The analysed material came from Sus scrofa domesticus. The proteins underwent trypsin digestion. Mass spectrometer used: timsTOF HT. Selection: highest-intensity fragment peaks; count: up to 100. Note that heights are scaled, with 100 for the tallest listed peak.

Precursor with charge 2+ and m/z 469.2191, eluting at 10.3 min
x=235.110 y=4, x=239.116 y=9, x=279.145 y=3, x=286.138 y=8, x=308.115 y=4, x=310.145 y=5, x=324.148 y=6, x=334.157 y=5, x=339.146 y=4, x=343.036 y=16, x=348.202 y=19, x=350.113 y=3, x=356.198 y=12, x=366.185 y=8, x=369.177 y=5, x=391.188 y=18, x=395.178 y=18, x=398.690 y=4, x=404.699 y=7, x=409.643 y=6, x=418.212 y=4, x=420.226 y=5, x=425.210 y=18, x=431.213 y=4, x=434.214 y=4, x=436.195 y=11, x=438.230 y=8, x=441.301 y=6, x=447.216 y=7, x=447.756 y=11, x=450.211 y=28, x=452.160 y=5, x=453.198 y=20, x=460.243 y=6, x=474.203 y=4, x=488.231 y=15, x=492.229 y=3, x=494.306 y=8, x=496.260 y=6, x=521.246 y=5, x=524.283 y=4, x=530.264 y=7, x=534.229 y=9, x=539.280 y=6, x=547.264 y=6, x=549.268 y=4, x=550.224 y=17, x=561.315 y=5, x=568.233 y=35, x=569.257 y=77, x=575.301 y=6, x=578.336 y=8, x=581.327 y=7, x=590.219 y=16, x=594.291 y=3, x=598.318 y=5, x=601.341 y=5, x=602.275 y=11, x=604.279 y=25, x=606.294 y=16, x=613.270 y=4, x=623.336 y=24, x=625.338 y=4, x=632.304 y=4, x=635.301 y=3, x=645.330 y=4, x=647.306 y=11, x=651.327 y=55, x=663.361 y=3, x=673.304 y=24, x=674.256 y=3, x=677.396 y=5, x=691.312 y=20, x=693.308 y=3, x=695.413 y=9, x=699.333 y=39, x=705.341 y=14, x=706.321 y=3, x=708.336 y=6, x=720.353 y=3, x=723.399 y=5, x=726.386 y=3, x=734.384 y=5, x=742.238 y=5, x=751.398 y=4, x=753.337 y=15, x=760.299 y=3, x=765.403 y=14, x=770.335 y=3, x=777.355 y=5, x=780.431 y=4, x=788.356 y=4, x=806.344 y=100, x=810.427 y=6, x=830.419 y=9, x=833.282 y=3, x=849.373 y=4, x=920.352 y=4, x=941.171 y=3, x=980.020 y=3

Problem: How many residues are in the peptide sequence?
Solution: Number of residues: 10.

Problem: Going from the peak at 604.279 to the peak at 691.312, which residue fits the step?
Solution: The spacing of 87.033 matches serine (S), whose residue mass is 87.032.

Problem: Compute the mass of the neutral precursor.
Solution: In daltons, 936.424, from (m/z − 1.00728) × 2.

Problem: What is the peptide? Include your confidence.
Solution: THPGGPGSDL - high

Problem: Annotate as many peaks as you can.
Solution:
* 806.344 = b9
* 699.333 = y8
* 450.211 = b5
* 604.279 = b7
* 673.304 = b8-18
* 691.312 = b8
* 391.188 = y4
* 488.231 = y5
* 602.275 = y7
* 239.116 = b2
* 547.264 = b6
* 334.157 = y3

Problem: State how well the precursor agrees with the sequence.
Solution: The error is -6.9 ppm relative to the theoretical m/z of 469.2223.

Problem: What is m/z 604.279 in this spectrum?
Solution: Assignment for m/z 604.279: b7, i.e. the first 7 residues (THPGGPG), charge 1+.

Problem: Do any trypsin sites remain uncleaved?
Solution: The peptide contains none.